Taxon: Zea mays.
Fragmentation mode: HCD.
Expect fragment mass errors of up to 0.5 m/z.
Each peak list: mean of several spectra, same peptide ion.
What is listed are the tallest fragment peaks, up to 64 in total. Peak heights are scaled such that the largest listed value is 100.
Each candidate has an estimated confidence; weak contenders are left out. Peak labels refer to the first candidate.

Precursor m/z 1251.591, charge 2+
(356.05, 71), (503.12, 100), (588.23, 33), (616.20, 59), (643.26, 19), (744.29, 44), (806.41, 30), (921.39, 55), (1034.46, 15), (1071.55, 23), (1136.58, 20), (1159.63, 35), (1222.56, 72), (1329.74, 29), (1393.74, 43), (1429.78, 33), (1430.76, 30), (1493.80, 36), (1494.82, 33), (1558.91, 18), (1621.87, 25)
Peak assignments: y7 = 806.41 | y8 = 921.39 | y9 = 1034.46 | y11 = 1222.56 | y14 = 1493.80 | y14 isotope = 1494.82
Peptide: TYPEEM[Oxidation]IQ[Deamidated]TGISTIDVM[Oxidation]NSIAR
ID confidence: 60%
Not ruled out: another sequence or form (confidence 40%)